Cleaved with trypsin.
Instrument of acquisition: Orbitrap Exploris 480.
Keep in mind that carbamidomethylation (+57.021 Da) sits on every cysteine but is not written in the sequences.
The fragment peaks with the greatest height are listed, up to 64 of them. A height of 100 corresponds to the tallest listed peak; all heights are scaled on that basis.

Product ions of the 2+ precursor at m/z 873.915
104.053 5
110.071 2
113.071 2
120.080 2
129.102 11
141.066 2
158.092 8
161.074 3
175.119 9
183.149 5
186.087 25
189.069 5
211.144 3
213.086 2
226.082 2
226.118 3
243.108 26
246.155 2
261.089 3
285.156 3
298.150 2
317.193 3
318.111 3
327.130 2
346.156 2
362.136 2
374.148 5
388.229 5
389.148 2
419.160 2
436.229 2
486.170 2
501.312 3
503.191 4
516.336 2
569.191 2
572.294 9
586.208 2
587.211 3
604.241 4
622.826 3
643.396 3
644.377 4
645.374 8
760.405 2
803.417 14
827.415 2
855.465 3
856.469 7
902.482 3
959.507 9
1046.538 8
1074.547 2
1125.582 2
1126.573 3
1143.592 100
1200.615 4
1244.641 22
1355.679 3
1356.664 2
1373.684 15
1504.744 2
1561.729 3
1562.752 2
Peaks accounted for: 175.119 -> y1, 246.155 -> y2, 317.193 -> y3, 388.229 -> y4, 501.312 -> y5, 803.417 -> y8, 902.482 -> y9, 959.507 -> y10, 1046.538 -> y11, 1143.592 -> y12, 572.294 -> y12^2, 1244.641 -> y13, 622.826 -> y13^2, 1373.684 -> y14, 1561.729 -> y16, 186.087 -> b2, 243.108 -> b3, 374.148 -> b4, 503.191 -> b5, 604.241 -> b6, 1125.582 -> y12-18, 1126.573 -> y12-17, 1355.679 -> y14-18, 1356.664 -> y14-17, 226.082 -> b3-17, 486.170 -> b5-17, 587.211 -> b6-17, 158.092 -> a2, 346.156 -> a4, 161.074 -> int(GM-28), 189.069 -> int(GM), 261.089 -> int(ME), 318.111 -> int(GME), 362.136 -> int(MET), 389.148 -> int(AGME), 419.160 -> int(GMET), 104.053 -> imm(M)
Best hit: NAGMETPSGVCAALAAAR (confidence 99%)
Share of listed intensity explained: 79%; Measured neutral mass: 1745.815 Da; Stretches of unproven order: N1-A2, C11-A13